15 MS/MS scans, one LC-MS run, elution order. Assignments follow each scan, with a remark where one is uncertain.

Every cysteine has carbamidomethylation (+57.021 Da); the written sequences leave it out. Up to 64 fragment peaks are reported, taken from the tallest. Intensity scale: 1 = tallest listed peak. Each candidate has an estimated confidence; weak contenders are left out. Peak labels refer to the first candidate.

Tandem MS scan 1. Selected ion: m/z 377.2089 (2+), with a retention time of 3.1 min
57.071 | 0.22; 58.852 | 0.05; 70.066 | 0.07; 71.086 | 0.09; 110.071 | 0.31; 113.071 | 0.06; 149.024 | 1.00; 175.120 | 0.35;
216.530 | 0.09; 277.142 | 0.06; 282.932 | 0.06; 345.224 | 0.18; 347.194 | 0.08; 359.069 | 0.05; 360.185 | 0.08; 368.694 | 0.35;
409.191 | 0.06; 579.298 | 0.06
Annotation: nothing assigned
Likeliest peptide: unassigned

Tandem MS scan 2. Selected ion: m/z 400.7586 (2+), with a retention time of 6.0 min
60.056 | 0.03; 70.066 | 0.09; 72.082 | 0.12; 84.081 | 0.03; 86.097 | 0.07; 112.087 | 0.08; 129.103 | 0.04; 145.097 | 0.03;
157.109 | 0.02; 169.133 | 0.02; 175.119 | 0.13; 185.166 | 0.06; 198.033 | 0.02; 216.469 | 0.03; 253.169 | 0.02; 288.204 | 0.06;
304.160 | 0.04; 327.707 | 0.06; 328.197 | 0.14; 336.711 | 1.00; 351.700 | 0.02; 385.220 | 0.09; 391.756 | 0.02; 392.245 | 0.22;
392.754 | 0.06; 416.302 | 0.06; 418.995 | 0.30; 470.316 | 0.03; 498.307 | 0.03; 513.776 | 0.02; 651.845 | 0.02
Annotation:
ion	m/z
imm. V	72.082
imm. L/I	86.097
imm. R-NH3	112.087
y1-H2O	157.109
y1	175.119
b2-NH3	253.169
precursor-H2O++	391.756
precursor-NH3++	392.245
b4	470.316
Likeliest peptide: RLLSGVR
Confidence: less likely
Other contenders: RIISGVR [less likely]
Mass alone cannot separate the I and L versions.

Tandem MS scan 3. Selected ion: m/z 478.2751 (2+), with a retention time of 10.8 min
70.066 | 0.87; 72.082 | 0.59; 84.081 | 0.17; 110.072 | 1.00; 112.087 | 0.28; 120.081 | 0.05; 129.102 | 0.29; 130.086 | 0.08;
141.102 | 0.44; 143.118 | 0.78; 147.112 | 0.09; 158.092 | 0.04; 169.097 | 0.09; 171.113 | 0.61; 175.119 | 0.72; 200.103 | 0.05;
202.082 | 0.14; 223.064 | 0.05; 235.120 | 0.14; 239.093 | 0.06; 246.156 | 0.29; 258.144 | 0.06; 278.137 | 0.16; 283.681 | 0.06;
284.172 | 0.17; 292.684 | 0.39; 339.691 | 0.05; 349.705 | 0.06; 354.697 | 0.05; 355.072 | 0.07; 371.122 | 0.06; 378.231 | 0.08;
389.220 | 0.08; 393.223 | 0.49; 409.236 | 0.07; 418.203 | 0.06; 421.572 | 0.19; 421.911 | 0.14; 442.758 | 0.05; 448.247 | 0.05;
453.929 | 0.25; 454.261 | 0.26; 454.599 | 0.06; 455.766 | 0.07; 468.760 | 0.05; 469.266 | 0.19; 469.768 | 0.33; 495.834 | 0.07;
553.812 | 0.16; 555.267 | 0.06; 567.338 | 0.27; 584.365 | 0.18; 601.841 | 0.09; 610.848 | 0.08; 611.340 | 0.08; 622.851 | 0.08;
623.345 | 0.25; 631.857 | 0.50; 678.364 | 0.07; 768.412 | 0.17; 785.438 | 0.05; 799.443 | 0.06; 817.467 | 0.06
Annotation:
ion	m/z
imm. P	70.066
imm. V	72.082
imm. R-NH3	112.087
a2	143.118
y1-NH3	158.092
b2	171.113
y1	175.119
int. SN	202.082
b3	258.144
y5-NH3++	284.172
y5++	292.684
y6++	349.705
y7++	393.223
y8++	442.758
precursor-H2O++	469.266
precursor-NH3++	469.768
y5-NH3	567.338
y5	584.365
y7-NH3	768.412
y7	785.438
Likeliest peptide: AVSNPVGRR
Confidence: more likely than not

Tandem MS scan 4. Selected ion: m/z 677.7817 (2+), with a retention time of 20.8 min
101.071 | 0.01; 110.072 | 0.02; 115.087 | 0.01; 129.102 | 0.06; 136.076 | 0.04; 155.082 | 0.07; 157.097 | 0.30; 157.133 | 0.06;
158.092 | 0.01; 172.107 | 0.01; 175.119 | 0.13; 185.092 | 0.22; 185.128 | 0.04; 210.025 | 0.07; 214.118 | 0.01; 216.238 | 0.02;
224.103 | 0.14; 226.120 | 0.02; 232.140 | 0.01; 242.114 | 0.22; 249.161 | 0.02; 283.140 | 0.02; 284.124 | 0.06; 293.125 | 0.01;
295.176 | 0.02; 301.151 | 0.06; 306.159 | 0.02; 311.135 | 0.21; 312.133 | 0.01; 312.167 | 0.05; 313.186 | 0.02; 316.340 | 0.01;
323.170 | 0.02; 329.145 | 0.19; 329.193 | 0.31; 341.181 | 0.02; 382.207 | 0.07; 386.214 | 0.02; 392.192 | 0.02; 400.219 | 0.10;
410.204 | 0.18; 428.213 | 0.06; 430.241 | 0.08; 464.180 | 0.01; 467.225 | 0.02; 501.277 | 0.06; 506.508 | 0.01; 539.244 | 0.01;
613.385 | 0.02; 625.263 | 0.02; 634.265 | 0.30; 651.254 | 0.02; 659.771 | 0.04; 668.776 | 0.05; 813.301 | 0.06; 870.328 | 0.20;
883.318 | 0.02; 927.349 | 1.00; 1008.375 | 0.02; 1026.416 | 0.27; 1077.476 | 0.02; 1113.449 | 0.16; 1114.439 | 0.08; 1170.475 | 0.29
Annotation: nothing assigned
Likeliest peptide: none found

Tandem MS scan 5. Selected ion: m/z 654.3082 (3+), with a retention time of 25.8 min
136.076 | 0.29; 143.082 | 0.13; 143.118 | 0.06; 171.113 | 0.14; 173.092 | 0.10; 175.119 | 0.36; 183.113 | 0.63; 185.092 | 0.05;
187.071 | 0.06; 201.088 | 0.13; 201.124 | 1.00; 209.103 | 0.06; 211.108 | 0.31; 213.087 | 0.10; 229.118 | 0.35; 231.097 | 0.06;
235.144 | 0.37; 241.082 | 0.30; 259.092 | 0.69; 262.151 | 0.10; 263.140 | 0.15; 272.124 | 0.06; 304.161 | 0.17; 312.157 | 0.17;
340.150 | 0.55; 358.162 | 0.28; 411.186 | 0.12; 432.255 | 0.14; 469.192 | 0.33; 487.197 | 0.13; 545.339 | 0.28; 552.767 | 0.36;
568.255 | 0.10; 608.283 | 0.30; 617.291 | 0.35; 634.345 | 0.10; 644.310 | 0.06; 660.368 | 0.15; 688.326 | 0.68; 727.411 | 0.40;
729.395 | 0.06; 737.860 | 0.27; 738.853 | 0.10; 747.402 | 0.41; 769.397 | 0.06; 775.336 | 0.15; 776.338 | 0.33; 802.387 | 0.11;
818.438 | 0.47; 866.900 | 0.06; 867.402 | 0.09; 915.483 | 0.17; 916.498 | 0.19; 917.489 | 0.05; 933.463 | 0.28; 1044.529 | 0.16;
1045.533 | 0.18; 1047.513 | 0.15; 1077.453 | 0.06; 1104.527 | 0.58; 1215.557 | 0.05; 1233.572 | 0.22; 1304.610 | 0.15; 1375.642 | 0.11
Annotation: nothing assigned
Likeliest peptide: no confident match

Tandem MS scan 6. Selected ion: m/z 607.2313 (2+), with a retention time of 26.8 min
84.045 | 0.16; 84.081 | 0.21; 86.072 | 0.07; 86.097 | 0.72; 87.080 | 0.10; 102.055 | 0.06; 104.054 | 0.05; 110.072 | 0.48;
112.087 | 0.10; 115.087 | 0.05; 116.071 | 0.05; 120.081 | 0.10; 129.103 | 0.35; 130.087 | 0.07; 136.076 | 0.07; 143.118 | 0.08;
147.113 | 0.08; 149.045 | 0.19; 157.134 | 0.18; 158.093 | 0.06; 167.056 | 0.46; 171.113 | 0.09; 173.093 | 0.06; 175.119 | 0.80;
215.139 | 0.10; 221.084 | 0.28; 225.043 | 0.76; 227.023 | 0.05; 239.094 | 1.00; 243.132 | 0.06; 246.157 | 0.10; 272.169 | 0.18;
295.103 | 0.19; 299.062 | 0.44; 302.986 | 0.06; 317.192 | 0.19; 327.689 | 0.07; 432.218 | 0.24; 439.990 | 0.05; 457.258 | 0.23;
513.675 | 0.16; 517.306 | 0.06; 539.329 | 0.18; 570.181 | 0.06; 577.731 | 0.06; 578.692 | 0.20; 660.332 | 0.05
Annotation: nothing assigned
Likeliest peptide: not identified

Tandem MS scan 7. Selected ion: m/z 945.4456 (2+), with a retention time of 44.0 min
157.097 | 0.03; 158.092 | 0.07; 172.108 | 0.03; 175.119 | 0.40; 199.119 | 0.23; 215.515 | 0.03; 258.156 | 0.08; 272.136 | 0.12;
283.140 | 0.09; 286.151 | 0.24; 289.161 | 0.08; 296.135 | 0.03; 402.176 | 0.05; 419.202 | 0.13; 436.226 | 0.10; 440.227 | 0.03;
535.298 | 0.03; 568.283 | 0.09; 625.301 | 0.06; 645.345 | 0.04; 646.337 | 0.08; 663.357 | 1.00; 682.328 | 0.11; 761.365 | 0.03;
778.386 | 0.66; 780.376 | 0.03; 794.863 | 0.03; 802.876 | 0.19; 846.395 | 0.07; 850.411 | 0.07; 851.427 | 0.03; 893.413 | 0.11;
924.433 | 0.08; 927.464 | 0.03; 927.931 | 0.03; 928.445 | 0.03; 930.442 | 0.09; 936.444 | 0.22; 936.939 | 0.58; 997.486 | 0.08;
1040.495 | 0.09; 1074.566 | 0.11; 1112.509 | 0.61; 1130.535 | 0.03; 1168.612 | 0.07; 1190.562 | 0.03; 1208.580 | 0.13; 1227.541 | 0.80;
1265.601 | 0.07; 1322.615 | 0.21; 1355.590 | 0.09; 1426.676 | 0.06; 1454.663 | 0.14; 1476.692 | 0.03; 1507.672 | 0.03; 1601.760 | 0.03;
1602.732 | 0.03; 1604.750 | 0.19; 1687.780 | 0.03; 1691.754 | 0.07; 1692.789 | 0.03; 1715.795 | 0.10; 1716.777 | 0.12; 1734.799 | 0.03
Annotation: nothing assigned
Likeliest peptide: no peptide assigned

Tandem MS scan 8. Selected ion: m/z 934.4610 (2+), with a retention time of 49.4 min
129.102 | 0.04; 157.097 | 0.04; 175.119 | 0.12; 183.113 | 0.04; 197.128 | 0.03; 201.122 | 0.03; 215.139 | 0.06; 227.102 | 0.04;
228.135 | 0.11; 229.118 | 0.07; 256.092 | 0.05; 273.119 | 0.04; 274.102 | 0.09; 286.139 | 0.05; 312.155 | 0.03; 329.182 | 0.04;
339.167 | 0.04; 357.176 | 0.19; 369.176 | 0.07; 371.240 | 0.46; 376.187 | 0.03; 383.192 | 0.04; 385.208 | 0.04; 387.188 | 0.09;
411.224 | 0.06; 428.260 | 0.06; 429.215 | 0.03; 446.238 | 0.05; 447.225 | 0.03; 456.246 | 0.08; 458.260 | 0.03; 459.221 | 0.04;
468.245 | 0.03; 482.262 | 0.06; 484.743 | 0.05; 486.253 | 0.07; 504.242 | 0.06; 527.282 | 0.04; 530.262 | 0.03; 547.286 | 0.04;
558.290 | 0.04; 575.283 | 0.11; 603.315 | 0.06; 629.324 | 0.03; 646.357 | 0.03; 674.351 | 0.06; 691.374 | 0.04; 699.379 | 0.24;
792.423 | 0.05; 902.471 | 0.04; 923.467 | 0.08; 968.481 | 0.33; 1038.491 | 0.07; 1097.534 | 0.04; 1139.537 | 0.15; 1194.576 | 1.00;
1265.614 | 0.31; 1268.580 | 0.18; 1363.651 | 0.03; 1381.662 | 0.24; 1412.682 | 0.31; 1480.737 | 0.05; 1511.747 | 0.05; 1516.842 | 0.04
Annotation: nothing assigned
Likeliest peptide: no confident match

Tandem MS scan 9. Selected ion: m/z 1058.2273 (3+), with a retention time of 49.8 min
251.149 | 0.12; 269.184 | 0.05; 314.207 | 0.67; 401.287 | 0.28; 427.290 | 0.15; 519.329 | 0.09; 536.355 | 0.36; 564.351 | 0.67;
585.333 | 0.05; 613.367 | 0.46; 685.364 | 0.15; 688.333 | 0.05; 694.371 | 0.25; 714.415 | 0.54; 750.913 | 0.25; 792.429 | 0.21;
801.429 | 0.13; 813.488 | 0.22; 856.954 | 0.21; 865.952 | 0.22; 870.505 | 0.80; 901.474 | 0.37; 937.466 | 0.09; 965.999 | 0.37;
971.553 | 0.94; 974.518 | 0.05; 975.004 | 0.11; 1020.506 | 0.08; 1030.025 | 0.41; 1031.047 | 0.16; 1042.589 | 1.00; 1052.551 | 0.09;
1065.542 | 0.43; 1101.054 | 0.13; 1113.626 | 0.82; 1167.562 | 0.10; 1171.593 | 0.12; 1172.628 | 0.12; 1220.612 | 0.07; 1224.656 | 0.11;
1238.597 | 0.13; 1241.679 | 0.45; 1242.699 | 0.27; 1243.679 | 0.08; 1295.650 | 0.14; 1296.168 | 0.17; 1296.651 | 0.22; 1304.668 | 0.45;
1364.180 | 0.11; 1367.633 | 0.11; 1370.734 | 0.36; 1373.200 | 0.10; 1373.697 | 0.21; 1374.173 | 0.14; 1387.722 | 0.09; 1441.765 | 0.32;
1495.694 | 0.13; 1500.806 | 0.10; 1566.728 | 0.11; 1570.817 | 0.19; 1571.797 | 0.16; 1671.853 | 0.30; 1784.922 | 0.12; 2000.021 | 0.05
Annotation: nothing assigned
Likeliest peptide: not identified

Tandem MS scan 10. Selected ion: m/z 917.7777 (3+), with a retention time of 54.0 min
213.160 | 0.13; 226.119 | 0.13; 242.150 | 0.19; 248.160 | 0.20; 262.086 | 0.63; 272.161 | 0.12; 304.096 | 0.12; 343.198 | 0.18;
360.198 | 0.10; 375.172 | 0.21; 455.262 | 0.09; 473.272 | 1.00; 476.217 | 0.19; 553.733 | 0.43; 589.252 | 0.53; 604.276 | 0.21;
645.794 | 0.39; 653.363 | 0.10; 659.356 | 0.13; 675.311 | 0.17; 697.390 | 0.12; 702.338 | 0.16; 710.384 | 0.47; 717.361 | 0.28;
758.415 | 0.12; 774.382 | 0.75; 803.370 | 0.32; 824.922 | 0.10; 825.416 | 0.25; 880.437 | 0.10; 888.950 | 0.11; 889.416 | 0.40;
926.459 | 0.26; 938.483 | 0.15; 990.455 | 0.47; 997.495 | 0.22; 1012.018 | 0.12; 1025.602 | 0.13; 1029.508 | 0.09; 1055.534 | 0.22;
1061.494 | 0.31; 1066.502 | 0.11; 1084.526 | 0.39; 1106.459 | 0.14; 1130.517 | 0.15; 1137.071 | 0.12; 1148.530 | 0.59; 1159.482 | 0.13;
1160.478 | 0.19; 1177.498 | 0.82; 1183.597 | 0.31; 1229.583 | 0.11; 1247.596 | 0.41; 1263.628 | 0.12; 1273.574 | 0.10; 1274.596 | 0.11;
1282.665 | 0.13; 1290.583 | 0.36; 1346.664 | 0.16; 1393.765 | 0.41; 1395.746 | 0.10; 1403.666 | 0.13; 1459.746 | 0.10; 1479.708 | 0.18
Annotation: nothing assigned
Likeliest peptide: no reliable match

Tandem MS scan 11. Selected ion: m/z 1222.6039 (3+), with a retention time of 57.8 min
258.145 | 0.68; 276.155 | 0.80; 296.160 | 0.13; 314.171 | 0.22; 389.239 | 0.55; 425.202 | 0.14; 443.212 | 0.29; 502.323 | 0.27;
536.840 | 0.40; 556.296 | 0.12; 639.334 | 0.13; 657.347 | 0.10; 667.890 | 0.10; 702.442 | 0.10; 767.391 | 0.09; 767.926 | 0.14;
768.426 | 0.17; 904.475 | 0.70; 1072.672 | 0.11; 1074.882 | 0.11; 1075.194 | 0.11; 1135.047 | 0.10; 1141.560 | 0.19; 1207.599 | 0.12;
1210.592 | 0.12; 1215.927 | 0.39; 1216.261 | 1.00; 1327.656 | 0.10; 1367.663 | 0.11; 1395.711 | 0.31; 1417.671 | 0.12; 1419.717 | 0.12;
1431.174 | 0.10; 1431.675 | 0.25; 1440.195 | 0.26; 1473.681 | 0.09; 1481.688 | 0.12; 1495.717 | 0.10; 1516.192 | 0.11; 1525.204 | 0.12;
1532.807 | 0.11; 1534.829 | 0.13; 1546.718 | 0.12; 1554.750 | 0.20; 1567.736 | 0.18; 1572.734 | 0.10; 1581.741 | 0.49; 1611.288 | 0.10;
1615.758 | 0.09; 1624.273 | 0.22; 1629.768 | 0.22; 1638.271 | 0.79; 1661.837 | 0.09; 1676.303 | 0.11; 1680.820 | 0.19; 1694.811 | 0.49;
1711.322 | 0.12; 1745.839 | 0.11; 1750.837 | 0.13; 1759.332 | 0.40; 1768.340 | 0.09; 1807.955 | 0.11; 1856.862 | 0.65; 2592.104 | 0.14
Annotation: nothing assigned
Likeliest peptide: unassigned

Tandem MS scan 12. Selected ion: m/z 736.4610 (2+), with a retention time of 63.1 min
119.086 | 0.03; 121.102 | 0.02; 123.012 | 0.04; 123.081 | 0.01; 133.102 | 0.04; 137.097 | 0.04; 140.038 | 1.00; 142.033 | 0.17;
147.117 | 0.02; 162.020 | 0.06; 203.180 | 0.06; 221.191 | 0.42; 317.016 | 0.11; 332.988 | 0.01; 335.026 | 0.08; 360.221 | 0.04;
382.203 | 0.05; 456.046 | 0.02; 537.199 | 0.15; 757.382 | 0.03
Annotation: nothing assigned
Likeliest peptide: unidentified

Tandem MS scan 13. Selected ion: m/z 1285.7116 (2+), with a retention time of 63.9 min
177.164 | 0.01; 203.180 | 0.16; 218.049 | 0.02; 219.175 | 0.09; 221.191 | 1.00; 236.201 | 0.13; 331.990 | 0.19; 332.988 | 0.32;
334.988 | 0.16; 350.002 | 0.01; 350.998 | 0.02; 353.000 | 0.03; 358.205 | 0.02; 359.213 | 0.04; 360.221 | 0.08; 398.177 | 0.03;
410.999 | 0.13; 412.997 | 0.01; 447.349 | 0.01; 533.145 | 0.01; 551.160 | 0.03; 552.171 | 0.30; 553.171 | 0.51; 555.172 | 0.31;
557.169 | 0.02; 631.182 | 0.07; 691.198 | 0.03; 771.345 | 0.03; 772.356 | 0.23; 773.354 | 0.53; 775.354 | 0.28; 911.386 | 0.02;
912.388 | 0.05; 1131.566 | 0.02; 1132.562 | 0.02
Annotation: nothing assigned
Likeliest peptide: unassigned

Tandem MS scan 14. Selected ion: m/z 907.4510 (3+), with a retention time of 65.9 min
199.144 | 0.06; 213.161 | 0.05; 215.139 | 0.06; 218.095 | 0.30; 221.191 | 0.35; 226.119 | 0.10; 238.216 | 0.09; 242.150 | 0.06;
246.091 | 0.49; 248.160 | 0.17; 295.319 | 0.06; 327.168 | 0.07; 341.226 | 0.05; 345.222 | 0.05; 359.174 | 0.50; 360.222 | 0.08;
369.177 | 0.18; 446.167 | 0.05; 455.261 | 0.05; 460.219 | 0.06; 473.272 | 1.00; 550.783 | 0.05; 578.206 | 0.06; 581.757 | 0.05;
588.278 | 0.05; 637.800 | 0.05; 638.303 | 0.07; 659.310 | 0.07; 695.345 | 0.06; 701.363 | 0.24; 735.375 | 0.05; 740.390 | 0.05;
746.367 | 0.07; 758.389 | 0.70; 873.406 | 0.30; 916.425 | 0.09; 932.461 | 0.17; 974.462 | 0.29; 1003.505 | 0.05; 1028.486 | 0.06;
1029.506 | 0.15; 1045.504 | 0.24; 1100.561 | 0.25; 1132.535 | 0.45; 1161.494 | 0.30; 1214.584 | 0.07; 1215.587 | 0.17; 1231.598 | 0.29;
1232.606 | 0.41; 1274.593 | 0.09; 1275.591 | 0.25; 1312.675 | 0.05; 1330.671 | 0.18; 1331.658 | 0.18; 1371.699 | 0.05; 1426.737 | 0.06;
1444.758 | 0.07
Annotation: nothing assigned
Likeliest peptide: none found
A peptide near this m/z would explain some peaks: NMITGAAQMDGAILVVSATDGPMPQTK, 3+, precursor 906.44. Ions: b2 246.091, y2 248.160, b3 359.174, b4 460.219, y4 473.272, b6 588.278, y6 701.363, y7 758.389, y9 974.462, y10 1045.504, y11 1132.535, y12 1231.598, b13 1274.593, y13 1330.671

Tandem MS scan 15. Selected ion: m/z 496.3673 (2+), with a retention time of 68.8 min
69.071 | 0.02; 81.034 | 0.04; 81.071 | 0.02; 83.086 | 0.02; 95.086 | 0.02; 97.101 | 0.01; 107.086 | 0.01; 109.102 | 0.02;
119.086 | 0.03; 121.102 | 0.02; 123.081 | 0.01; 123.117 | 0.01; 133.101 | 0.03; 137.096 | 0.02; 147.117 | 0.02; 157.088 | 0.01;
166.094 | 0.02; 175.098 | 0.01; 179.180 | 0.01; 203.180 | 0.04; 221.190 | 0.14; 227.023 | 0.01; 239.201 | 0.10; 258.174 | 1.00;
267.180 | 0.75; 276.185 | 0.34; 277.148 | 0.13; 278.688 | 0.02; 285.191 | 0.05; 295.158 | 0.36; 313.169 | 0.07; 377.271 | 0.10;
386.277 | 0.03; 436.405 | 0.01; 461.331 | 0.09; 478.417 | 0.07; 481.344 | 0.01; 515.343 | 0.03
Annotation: nothing assigned
Likeliest peptide: unassigned

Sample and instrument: The sample was sourced from Frankia alni ACN14a. Experimental condition: strain: ACN14a. Protein digestion was performed with trypsin. The instrument was Q Exactive.